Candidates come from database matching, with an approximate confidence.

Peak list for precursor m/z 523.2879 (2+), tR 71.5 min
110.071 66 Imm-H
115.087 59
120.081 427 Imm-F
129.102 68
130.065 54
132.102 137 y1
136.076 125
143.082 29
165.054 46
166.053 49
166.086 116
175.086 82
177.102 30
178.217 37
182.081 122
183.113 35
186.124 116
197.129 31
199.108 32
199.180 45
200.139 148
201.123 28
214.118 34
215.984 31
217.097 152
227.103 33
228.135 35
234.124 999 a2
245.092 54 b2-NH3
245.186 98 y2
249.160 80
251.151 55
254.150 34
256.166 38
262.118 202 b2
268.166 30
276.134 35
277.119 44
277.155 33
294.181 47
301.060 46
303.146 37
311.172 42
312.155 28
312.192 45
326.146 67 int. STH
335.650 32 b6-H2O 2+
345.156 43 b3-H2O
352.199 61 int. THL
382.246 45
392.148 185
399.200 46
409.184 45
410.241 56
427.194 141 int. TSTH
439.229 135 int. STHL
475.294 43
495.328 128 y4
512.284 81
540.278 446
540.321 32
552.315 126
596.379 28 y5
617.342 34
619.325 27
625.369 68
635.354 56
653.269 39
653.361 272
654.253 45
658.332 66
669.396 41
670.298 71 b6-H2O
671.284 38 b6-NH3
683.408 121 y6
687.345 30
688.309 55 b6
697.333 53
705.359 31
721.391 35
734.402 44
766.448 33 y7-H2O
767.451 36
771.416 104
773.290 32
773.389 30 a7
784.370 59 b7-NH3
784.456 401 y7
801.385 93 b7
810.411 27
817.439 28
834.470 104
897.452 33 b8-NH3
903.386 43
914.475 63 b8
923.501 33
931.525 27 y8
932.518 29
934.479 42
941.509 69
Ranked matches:
- NFTSTHLLL, 0.99
Formula: C48H76N12O14
Monoisotopic mass: 1044.5604 Da
Mass error: +0.8 ppm
Bonds covered: 8 of 8
Protein: Methyl-CpG-binding domain protein 4 (MBD4, O95243)
Residues: 206-214
Protein's organism: Homo sapiens
Precursor neutral mass: 1044.561 Da
Order not fixed by the main ion series: none

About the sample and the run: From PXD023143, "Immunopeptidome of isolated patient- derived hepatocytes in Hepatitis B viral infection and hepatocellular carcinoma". Organism(s): Homo sapiens. Recorded for this sample: extract: HLA-I bound peptides (immunoprecipitation). The peptides under study were measured in the absence of a protease digestion step. Acquisition details: instrument Orbitrap Fusion Lumos, fragmentation HCD.